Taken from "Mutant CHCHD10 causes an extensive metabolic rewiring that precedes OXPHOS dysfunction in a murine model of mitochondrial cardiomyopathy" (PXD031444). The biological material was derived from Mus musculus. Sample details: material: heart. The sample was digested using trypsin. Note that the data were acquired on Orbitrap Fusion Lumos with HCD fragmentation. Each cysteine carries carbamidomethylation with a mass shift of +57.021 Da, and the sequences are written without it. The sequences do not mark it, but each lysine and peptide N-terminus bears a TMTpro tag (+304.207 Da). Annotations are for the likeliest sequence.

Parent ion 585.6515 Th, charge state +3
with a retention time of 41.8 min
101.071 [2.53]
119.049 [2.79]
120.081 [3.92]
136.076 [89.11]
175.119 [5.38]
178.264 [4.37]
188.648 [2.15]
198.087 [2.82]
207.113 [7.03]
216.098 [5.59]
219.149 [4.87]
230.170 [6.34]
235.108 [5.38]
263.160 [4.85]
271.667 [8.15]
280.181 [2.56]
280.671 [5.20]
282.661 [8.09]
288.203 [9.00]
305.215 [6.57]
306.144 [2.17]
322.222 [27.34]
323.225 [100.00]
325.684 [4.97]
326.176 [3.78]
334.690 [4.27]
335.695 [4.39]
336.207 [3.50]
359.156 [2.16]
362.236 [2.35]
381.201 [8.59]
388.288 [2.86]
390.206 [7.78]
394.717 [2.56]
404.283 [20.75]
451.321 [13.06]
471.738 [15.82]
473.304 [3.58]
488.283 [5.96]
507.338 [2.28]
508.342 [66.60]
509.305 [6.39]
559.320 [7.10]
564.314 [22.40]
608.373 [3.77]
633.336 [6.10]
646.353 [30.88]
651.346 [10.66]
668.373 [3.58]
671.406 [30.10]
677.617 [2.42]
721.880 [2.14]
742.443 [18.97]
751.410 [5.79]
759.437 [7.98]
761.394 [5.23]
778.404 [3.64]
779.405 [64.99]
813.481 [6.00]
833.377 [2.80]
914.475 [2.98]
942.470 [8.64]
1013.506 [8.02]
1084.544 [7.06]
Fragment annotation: 451.321 y1 +K; 508.342 y2 +G; 671.406 y3 +Y; 336.207 y3^2; 742.443 y4 +A; 813.481 y5 +A; 404.283 b1 +V; 564.314 b2 +C; 651.346 b3 +S; 779.405 b4 +Q; 942.470 b5 +Y; 1013.506 b6 +A; 1084.544 b7 +A; 633.336 b3-H2O; 761.394 b4-H2O; 751.410 a4; 914.475 a5; 198.087 internal SQ-H2O; 207.113 internal YA-CO; 216.098 internal SQ; 235.108 internal YA; 306.144 internal YAA; 101.071 imm Q; 136.076 imm Y; 305.215 intact tag
Best hit: VCSQYAAYGK
Confidence in the match: very strong, 99%
Other candidates: none
Calculated monoisotopic mass: 1753.9318 Da; Intensity explained: 56%; Backbone bonds with an ion: 9 of 9; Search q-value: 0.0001; From protein: Vitamin D-binding protein (Gc, P21614); Protein positions: 219-228; Protein's organism: Mus musculus; Order taken from the database: none